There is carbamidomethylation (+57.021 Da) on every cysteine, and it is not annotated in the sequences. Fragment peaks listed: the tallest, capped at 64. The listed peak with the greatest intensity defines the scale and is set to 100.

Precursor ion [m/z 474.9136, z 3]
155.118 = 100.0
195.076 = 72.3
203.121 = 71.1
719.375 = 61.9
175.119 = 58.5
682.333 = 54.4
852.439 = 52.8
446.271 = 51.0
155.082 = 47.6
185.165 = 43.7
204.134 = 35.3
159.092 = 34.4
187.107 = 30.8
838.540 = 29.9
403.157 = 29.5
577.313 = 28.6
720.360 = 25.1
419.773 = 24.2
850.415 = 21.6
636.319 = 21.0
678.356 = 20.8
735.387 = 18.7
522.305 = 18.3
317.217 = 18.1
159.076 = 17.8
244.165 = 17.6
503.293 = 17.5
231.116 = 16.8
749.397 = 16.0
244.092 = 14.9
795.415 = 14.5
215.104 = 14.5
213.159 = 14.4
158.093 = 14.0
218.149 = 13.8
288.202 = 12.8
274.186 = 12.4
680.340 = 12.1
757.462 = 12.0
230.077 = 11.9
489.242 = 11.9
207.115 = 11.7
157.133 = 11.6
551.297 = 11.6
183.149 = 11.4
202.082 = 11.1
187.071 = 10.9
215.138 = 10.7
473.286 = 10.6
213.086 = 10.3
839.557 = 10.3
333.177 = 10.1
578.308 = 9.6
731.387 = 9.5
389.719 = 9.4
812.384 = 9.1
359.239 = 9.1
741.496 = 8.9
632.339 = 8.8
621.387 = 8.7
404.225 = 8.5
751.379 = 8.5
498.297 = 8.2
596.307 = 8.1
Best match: LVSSGTEATMSALR
Confidence: confident
Mods: none
Calculated mass: 1421.7184 Da
Mass error: +0.4 ppm
Cleavages seen: 8 of 13
Protein match: Glutamate-1-semialdehyde 2,1-aminomutase (hemL, Q1LQM3)
Precursor neutral mass: 1421.719 Da
Ion assignments: 158.093 y1-NH3; 175.119 y1; 185.165 a2; 213.159 b2; 288.202 y2; 359.239 y3; 446.271 y4; 577.313 y5; 678.356 y6; 731.387 y7-H2O; 749.397 y7

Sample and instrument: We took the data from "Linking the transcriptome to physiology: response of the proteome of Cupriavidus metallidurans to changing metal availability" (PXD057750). The sample is from Cupriavidus metallidurans CH34. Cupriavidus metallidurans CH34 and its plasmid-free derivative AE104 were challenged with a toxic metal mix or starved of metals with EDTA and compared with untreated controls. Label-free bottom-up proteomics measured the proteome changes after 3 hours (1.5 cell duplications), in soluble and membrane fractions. The sample: medium: Tris-buffered mineral salt medium with sodium gluconate. The proteins had been digested by trypsin. The instrument in this experiment was Orbitrap Exploris 480; ions were fragmented by HCD.